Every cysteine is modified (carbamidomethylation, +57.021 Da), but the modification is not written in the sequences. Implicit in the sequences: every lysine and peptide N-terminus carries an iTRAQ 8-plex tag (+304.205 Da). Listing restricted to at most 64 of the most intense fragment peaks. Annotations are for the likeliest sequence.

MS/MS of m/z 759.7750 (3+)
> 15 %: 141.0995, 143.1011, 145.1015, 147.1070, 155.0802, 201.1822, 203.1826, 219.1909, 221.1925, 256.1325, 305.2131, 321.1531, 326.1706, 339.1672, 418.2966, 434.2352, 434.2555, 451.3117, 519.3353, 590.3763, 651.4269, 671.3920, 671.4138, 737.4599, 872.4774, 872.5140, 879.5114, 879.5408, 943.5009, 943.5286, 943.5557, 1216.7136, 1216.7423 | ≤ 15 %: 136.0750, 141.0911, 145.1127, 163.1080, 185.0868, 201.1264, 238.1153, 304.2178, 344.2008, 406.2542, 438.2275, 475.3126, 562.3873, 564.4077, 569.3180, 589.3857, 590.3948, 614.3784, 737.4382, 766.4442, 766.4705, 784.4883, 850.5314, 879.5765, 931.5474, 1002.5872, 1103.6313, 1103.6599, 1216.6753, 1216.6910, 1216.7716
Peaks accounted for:
ion	m/z
y1	451.3117
y2	564.4077
y3	651.4269
y4	766.4705
y5	879.5408
b1	434.2555
b5	872.5140
b6	943.5286
a1	406.2542
PLD internal	326.1706
intact tag	305.2131
Top hit: EPLDIAPGTTVIDSLK
Posterior probability: 99%
Modifications: only the fixed ones
Formula: C88[13C]14H173N23[15N]2O32
Share of listed intensity explained: 27%
Observed mass: 2276.303 Da
Stretches of unproven order: P2-I5, P7-V11

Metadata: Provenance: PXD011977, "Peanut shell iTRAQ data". The analysed material came from Arachis hypogaea. The sample: run type: fraction series; material: shell; extract: high-pH reversed-phase peptide fraction; itraq channels: mixed treatment conditions. The peptides result from digestion with trypsin. The instrument used was TripleTOF 5600.